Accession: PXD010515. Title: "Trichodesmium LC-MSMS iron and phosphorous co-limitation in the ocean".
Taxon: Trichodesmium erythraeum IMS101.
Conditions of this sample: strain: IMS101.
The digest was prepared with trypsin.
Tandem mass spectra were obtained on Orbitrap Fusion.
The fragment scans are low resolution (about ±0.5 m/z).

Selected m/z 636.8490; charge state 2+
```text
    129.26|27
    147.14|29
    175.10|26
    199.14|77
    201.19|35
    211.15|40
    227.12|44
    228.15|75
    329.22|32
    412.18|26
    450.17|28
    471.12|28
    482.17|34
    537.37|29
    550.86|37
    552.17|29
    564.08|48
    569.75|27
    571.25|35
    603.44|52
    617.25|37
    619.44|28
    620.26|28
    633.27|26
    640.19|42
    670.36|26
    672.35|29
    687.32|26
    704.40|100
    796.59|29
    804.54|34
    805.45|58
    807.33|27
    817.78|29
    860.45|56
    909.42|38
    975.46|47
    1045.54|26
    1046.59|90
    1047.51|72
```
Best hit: LIADGVTASNVGR
Reliability: secure
Formula: C53H93N17O19
Calculated monoisotopic mass: 1271.6834 Da
Share of listed intensity explained: 38%
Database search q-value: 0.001
Source protein: Alanine--tRNA ligase (alaS, Q10VG8)
Protein positions: 286-298
Taxon: Trichodesmium erythraeum
Specificity: one end was not made by the enzyme
Order not fixed by the main ion series: G5-V6, A8-G12
Peaks accounted for: 175.10 y1 | 199.14 a2 | 227.12 b2 | 603.44 y6 | 670.36 b7 | 687.32 y7-NH3 | 704.40 y7 | 860.45 y9 | 975.46 y10 | 1046.59 y11 | 1047.51 y11+i